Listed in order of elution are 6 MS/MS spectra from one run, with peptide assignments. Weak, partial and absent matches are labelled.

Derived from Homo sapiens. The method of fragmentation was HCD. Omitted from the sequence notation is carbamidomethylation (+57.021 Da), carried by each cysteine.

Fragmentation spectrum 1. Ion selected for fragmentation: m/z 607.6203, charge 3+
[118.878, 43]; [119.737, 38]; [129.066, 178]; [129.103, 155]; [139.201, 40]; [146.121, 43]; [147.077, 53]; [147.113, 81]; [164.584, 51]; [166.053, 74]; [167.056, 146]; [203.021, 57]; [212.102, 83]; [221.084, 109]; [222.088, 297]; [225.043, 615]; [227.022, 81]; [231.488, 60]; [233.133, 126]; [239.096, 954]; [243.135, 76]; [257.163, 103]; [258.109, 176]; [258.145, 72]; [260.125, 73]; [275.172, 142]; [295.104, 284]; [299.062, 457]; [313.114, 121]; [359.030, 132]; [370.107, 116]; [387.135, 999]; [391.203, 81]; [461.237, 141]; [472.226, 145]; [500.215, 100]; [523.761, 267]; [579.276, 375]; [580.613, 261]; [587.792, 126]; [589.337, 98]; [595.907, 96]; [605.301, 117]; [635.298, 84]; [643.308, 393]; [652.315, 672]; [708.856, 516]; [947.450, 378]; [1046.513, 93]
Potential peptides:
  EQM[+15.9949]IEQVNDEKGEQK: 0.99
Fragment assignments:
b3-H2O 387.14
y11++ 652.32
y12++ 708.86
y11-H2O++ 643.31
y8 947.45
y10-NH3++ 579.28
y9++ 523.76
b2 258.11
y1-H2O 129.10
y2 275.17
y4 461.24
y10++ 587.79
y2-H2O 257.16
b4-H2O 500.22
y5 589.34
y9 1046.51
y1 147.11
int. IE 243.14
y2-NH3 258.15

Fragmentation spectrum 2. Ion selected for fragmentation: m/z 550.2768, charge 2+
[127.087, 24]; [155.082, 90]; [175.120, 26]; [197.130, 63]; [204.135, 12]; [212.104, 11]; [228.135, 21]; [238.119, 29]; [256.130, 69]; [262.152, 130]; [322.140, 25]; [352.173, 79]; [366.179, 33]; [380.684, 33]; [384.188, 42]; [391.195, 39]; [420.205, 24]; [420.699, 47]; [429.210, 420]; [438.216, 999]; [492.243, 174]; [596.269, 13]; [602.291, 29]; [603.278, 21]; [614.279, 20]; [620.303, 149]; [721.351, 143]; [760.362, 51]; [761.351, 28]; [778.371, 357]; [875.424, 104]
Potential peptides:
  [-17.0265]-QIPGTQTESR: 0.99
Fragment assignments:
y8++ 438.22
y8-H2O++ 429.21
y7 778.37
y4 492.24
y5 620.30
y6 721.35
y2 262.15
y8 875.42
int. PG 155.08
y6-H2O++ 352.17
int. PGT 256.13
a2 197.13
y7-H2O 760.36
int. PGTQ 384.19
y3 391.20
y7-H2O++ 380.68
y5-H2O 602.29
int. PGT-H2O 238.12
y7-NH3 761.35
y1 175.12
int. PG-CO 127.09
y5-NH3 603.28
int. PGTQTE 614.28

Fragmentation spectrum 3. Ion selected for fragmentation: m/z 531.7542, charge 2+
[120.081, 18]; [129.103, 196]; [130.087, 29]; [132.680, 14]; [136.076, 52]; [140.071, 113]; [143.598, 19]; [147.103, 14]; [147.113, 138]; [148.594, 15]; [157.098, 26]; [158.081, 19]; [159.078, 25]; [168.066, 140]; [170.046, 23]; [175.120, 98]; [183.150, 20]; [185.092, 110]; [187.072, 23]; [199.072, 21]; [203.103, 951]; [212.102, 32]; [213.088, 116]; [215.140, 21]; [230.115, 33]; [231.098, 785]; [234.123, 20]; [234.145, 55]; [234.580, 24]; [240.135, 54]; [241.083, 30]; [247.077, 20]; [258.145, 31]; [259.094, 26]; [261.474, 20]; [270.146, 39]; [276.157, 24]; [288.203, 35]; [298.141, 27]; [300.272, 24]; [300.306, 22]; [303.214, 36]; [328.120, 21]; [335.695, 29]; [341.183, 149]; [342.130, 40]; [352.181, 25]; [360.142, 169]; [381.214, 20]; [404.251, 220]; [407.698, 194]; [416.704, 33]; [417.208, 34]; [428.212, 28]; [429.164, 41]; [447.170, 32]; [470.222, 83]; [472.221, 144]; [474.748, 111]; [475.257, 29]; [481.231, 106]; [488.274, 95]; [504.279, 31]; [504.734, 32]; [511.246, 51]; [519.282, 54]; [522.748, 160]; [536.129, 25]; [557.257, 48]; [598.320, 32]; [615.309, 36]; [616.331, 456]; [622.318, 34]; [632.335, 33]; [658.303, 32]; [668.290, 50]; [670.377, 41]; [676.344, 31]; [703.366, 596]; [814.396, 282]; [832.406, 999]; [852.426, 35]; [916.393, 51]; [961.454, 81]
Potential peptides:
  TEESPDKEK: 0.99
Fragment assignments:
y7 832.41
a2 203.10
b2 231.10
y6 703.37
y5 616.33
y7-H2O 814.40
y3 404.25
y1-H2O 129.10
y7-H2O++ 407.70
b3 360.14
precursor-H2O++ 522.75
int. PDK 341.18
y8-H2O++ 472.22
y1 147.11
b2-H2O 213.09
int. SP 185.09
y8++ 481.23
y8 961.45
y4 519.28
b8 916.39
b4-H2O 429.16
b3-H2O 342.13
y7++ M+1 417.21
y7++ 416.70
b4 447.17
y5-H2O 598.32
y2-H2O 258.15
int. EE-H2O 241.08
y1-NH3 130.09
int. EE 259.09
int. SP-CO 157.10
y6++ 352.18
y2 276.16

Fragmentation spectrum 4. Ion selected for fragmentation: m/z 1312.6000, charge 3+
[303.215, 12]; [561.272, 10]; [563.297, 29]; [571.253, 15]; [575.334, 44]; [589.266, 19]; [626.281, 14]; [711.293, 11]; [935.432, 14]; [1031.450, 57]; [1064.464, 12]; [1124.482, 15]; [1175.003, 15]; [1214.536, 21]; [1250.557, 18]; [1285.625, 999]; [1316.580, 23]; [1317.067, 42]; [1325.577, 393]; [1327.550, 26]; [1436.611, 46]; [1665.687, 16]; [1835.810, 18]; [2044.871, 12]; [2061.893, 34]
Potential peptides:
  QDVM[+15.9949]LGRQGERMGLTGEPEGLNDGEWEQEDMERK: 0.50
  QDVMLGRQGERM[+15.9949]GLTGEPEGLNDGEWEQEDMERK: 0.40
The peaks do not settle the modification site.
Fragment assignments, assuming the first:
y23++ 1325.58
y17++ 1031.45
y11 1436.61
y23-NH3++ 1317.07
y17 2061.89
y4 563.30
y23-H2O++ 1316.58
y15 1835.81
y9 1250.56
y13 1665.69
y20++ 1175.00
y19++ 1124.48
y7 935.43
int. PEGLND 626.28
y8 1064.46
y17-NH3 2044.87
y2 303.22

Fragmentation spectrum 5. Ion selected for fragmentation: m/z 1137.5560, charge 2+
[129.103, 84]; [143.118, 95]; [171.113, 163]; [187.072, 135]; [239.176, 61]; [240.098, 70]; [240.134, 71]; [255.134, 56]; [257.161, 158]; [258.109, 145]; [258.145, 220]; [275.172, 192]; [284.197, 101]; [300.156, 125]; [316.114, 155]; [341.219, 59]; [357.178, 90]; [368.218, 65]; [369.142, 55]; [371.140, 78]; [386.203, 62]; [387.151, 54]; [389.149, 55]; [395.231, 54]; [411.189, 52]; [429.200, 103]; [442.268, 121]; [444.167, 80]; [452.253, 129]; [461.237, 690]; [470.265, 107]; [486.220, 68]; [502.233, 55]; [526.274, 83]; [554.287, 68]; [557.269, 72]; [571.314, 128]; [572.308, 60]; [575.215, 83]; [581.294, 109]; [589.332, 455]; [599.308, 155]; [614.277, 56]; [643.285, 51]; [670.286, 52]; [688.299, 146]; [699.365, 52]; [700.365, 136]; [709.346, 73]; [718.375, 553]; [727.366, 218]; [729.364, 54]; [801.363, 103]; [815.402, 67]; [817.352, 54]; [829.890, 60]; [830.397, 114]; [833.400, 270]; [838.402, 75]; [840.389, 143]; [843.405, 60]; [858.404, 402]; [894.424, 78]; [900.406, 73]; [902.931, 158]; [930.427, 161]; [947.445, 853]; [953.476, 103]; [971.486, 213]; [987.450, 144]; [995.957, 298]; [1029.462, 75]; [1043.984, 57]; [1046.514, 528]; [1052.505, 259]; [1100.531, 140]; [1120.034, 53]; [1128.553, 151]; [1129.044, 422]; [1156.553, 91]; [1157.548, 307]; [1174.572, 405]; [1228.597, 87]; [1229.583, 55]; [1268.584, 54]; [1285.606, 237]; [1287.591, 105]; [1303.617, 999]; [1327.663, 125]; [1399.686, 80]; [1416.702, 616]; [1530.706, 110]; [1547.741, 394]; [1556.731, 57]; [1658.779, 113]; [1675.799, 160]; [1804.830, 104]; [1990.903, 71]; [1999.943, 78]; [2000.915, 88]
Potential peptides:
  GLLGEEQMIEQVNDEKGEQK: 0.99
Fragment assignments:
y11 1303.62
y8 947.45
y4 461.24
y12 1416.70
y6 718.38
y9 1046.51
y5 589.33
precursor-NH3++ 1129.04
y10 1174.57
b8 858.40
y13 1547.74
y10-NH3 1157.55
y17++ 995.96
y7 833.40
y18++ 1052.51
y11-H2O 1285.61
y2-NH3 258.15
b7 727.37
b9 971.49
y2 275.17
b2 171.11
y8-NH3 930.43
y14 1675.80
y15++ 902.93
y2-H2O 257.16
int. GEE 316.11
b6 599.31
precursor-H2O++ 1128.55
int. EQ 258.11
y17-NH3++ 987.45
b8-H2O 840.39
b10 1100.53
y6-H2O 700.37
int. GE 187.07
b5-H2O 452.25
a6 571.31
int. LGE 300.16
b12 1327.66
a5 442.27
y14-NH3++ M+1 830.40
y14-NH3 1658.78
y13-NH3 1530.71
b6-H2O 581.29
b5 470.27
y15 1804.83
b9-H2O 953.48
int. LGEE 429.20
b3 284.20
a2 143.12
y10-H2O 1156.55
int. EQV 357.18
b11 1228.60
y1-H2O 129.10
y12-NH3 1399.69
int. EQM-H2O 371.14
b18 1999.94
y14++ 838.40
y17 1990.90
int. EQ-H2O 240.10
y3-H2O 386.20
y14-NH3++ 829.89
y5-NH3 572.31
b4 341.22
y18-NH3++ 1043.98
b14 1556.73
int. EQM 389.15
int. EEQ-H2O 369.14
int. EQMI 502.23
int. EEQ 387.15
a7 699.37

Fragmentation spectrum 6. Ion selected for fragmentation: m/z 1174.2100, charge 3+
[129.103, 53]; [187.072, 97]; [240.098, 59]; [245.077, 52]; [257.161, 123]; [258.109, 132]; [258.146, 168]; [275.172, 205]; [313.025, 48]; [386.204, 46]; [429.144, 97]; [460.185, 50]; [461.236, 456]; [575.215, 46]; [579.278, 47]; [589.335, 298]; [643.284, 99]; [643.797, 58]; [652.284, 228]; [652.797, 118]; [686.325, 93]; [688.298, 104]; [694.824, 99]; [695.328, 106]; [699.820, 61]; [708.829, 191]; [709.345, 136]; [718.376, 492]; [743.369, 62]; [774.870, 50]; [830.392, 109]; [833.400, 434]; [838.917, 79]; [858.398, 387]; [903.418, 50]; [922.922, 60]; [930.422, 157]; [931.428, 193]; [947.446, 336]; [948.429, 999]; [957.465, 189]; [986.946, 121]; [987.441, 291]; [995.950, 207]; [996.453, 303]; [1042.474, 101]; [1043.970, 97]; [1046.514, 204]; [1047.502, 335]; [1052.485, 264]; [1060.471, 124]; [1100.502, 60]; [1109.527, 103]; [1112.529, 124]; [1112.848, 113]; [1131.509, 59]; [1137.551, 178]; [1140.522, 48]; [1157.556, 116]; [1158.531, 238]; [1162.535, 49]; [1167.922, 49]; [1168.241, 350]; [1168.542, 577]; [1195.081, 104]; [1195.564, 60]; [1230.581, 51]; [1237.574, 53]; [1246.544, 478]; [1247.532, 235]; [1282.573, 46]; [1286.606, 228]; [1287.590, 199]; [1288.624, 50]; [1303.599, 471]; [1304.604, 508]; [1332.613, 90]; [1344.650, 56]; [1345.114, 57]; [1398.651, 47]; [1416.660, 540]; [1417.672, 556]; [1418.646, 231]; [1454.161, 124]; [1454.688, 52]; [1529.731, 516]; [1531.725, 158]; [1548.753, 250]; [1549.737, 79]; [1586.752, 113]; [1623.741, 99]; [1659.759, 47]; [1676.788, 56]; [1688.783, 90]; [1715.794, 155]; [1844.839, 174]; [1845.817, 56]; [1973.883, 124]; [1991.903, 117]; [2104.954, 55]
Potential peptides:
  EGTLREDVCADGLLGEEQMIEQVN[+0.9840]DEKGEQK: 0.90
  EGTLREDVCADGLLGEEQMIEQ[+0.9840]VNDEKGEQK: 0.05
The peaks do not settle the modification site.
Fragment assignments, assuming the first:
y8 948.43
precursor-NH3+++ 1168.54
y12 1417.67
b13 1416.66
b14 1529.73
y11 1304.60
y6 718.38
b11 1246.54
y4 461.24
y7 833.40
b16++ 858.40
y9 1047.50
y17++ 996.45
y5 589.34
y17-H2O++ 987.44
b19++ 1052.49
y10-NH3 1158.53
y11-H2O 1286.61
b12++ 652.28
y2 275.17
y11-NH3 1287.59
b13++ 708.83
b17 1844.84
y2-NH3 258.15
y13-NH3 1531.73
y8-H2O 930.42
b16 1715.79
y12++ 709.35
int. EQ 258.11
b9 1060.47
y17-H2O 1973.88
y2-H2O 257.16
b18++ 986.95
y11++ 652.80
y17 1991.90
y10-H2O 1157.56
b15 1586.75
y14-NH3++ 830.39
y19++ 1109.53
b9-H2O 1042.47
b12-H2O++ 643.28
b29++ 1623.74
b19-NH3++ 1043.97
b2 187.07
b13-H2O++ 699.82
y21++ 1195.56
b17++ 922.92
b20-NH3++ 1100.50
b10 1131.51
int. EQ-H2O 240.10
y11-H2O++ 643.80
y14 1676.79
y18 2104.95
y1-H2O 129.10
b22++ 1237.57
int. ED 245.08
y13++ 774.87
y15++ 903.42
y10-H2O++ 579.28
b13-H2O 1398.65
y14-NH3 1659.76
y3-H2O 386.20